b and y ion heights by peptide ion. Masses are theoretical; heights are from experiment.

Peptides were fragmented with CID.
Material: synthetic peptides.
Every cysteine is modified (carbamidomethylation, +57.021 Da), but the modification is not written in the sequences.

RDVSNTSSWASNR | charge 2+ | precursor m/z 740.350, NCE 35
- 272.135 463 b2
- 289.162 45 y2
- 337.167 11 b6²⁺
- 371.204 98 b3
- 376.194 102 y3
- 380.683 16 b7²⁺
- 404.191 2 y7²⁺
- 424.199 17 b8²⁺
- 447.231 138 y4
- 458.236 76 b4
- 517.239 34 b9²⁺
- 555.252 70 y10²⁺
- 572.279 223 b5
- 596.273 22 b11²⁺
- 604.786 16 y11²⁺
- 633.310 202 y5
- 653.295 9 b12²⁺
- 662.300 37 y12²⁺
- 673.326 180 b6
- 720.342 215 y6
- 760.358 199 b7
- 807.374 333 y7
- 847.390 361 b8
- 908.422 313 y8
- 1022.465 174 y9
- 1033.470 478 b9
- 1104.507 613 b10
- 1109.497 383 y10
- 1191.539 362 b11
- 1208.565 999 y11
- 1305.582 566 b12
- 1323.592 610 y12

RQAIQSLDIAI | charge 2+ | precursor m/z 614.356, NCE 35
- 203.139 44 y2
- 285.167 6 b2
- 299.177 2 b5²⁺
- 316.223 19 y3
- 356.204 8 b3
- 399.235 8 b7²⁺
- 431.250 28 y4
- 456.749 107 b8²⁺
- 469.288 48 b4
- 513.291 496 b9²⁺
- 544.334 8 y5
- 548.809 999 b10²⁺
- 597.347 62 b5
- 631.366 15 y6
- 684.379 13 b6
- 759.425 27 y7
- 797.463 93 b7
- 872.509 5 y8
- 912.490 138 b8
- 943.546 3 y9
- 1025.574 208 b9
- 1096.611 36 b10

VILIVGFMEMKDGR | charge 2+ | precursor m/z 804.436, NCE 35
- 232.140 43 y2
- 326.244 233 b3
- 347.167 75 y3
- 439.328 122 b4
- 475.262 50 y4
- 507.231 57 y8²⁺
- 538.396 98 b5
- 585.276 171 y10²⁺
- 595.418 81 b6
- 606.303 263 y5
- 631.356 28 b11²⁺
- 641.818 307 y11²⁺
- 698.360 514 y12²⁺
- 717.380 179 b13²⁺
- 735.345 371 y6
- 742.486 251 b7
- 754.902 231 y13²⁺
- 866.386 274 y7
- 873.527 96 b8
- 1002.569 416 b9
- 1013.454 297 y8
- 1070.476 999 y9
- 1133.610 60 b10
- 1169.544 507 y10
- 1261.705 18 b11
- 1282.628 138 y11
- 1376.732 233 b12
- 1395.712 64 y12
- 1433.753 136 b13
- 1508.796 15 y13

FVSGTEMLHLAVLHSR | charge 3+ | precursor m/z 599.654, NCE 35
- 175.119 1 y1
- 200.109 1 y3²⁺
- 247.144 52 b2
- 256.651 1 y4²⁺
- 262.151 2 y2
- 306.185 1 y5²⁺
- 334.176 7 b3
- 391.198 2 b4
- 398.245 2 y7²⁺
- 399.210 10 y3
- 466.775 3 y8²⁺
- 501.739 3 b9²⁺
- 512.294 33 y4
- 523.317 3 y9²⁺
- 558.281 3 b10²⁺
- 593.800 10 b11²⁺
- 611.362 8 y5
- 621.288 1 b6
- 643.334 3 b12²⁺
- 653.358 17 y11²⁺
- 682.399 7 y6
- 699.876 2 b13²⁺
- 703.882 22 y12²⁺
- 732.393 65 y13²⁺
- 752.328 4 b7
- 768.406 7 b14²⁺
- 775.909 999 y14²⁺
- 795.484 4 y7
- 811.922 1 b15²⁺
- 825.443 22 y15²⁺
- 865.412 1 b8
- 932.542 2 y8
- 1002.471 1 b9
- 1045.626 1 y9
- 1115.555 1 b10
- 1186.593 2 b11
- 1285.661 1 b12
- 1398.745 1 b13

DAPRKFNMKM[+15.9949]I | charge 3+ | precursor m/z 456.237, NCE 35
- 132.102 44 y1
- 187.071 111 b2
- 204.120 5 y3²⁺
- 279.137 65 y2
- 284.124 17 b3
- 326.661 31 y5²⁺
- 358.198 82 b6²⁺
- 400.196 143 y6²⁺
- 407.232 117 y3
- 415.219 59 b7²⁺
- 440.225 211 b4
- 464.243 13 y7²⁺
- 480.740 34 b8²⁺
- 538.273 76 y4
- 542.294 61 y8²⁺
- 544.787 429 b9²⁺
- 568.320 120 b5
- 590.820 999 y9²⁺
- 618.305 528 b10²⁺
- 626.339 128 y10²⁺
- 652.316 75 y5
- 715.389 13 b6
- 799.384 20 y6
- 829.432 4 b7
- 927.479 5 y7
- 960.472 10 b8
- 1088.567 3 b9

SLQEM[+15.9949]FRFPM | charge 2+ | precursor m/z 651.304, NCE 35
- 201.123 31 b2
- 247.111 638 y2
- 329.182 50 b3
- 394.180 466 y3
- 422.696 8 y6²⁺
- 454.718 35 b7²⁺
- 458.225 65 b4
- 487.217 4 y7²⁺
- 528.253 69 b8²⁺
- 550.281 299 y4
- 551.246 703 y8²⁺
- 576.779 451 b9²⁺
- 605.260 194 b5
- 697.349 286 y5
- 752.328 110 b6
- 844.384 126 y6
- 908.429 509 b7
- 973.427 231 y7
- 1055.498 999 b8
- 1101.486 57 y8
- 1152.551 7 b9

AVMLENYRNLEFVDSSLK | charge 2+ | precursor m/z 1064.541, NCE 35
- 302.153 5 b3
- 347.229 48 y3
- 415.237 16 b4
- 434.261 409 y4
- 519.279 10 y9²⁺
- 544.280 28 b5
- 546.269 16 b9²⁺
- 549.288 215 y5
- 576.301 10 y10²⁺
- 602.811 34 b10²⁺
- 648.356 136 y6
- 654.351 33 y11²⁺
- 658.323 44 b6
- 667.332 151 b11²⁺
- 735.883 37 y12²⁺
- 740.866 192 b12²⁺
- 790.401 98 b13²⁺
- 792.904 198 y13²⁺
- 795.425 400 y7
- 821.386 67 b7
- 847.914 52 b14²⁺
- 857.426 54 y14²⁺
- 891.430 42 b15²⁺
- 913.968 119 y15²⁺
- 924.467 201 y8
- 934.946 51 b16²⁺
- 977.487 225 b8
- 979.488 241 y16²⁺
- 991.488 103 b17²⁺
- 1037.551 310 y9
- 1091.530 101 b9
- 1151.594 179 y10
- 1204.614 279 b10
- 1307.695 88 y11
- 1333.657 833 b11
- 1470.759 43 y12
- 1480.725 334 b12
- 1579.794 495 b13
- 1584.802 84 y13
- 1694.821 999 b14
- 1713.844 38 y14
- 1781.853 128 b15
- 1826.928 16 y15
- 1868.885 113 b16
- 1957.969 11 y16
- 1981.969 193 b17